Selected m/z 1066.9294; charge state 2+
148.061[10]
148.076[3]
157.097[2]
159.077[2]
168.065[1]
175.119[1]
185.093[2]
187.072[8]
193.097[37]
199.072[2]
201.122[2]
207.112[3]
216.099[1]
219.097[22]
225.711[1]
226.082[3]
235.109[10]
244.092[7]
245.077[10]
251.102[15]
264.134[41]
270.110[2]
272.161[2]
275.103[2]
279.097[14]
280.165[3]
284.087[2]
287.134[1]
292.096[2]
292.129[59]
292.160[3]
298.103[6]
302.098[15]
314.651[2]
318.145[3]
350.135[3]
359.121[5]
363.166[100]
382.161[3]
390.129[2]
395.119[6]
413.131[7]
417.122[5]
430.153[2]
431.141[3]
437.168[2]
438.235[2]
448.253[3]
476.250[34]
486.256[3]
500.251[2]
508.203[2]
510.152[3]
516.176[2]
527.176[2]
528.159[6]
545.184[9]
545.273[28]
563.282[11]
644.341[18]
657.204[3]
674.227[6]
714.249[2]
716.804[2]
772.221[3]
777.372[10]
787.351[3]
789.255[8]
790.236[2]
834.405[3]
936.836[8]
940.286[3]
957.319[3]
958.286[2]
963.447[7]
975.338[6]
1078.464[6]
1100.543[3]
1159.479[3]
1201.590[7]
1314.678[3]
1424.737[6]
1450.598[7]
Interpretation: [Carbamidomethyl]-YAALSVDGEDENEGEDYAE (75%) / something unlisted (25%)
Measured neutral mass: 2131.844 Da
Matched peaks: y1 at 148.06, GE-CO internal at 159.08, GE internal at 187.07, a1 at 193.10, LS internal at 201.12, YA-CO internal at 207.11, EN-CO internal at 216.10, y2 at 219.10, EN-H2O internal at 226.08, YA internal at 235.11, EN internal at 244.09, ED internal at 245.08, DY-CO internal at 251.10, a2 at 264.13, ALS internal at 272.16, DY internal at 279.10, DGE-H2O internal at 284.09, b2 at 292.13, DGE internal at 302.10, DYA internal at 350.14, DEN internal at 359.12, b3 at 363.17, y3 at 382.16, DGED internal at 417.12, ENEG internal at 430.15, GEDE internal at 431.14, a4 at 448.25, b4 at 476.25, b5-H2O at 545.27, b5 at 563.28, b6-H2O at 644.34, b7 at 777.37, b8 at 834.41, b9 at 963.45, b10 at 1078.46, b13 at 1450.60

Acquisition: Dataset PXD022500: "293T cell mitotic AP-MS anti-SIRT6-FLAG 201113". Species: Homo sapiens. Experimental condition: strain: HEK293T; material: cells; treatment: paclitaxel (mitotic arrest); time: mitosis; medium: DMEM with 10% fetal bovine serum; extract: anti-FLAG immunoprecipitation, in-gel digest. The protein sample was treated with trypsin for digestion. Spectra from Q Exactive HF, fragmentation method HCD.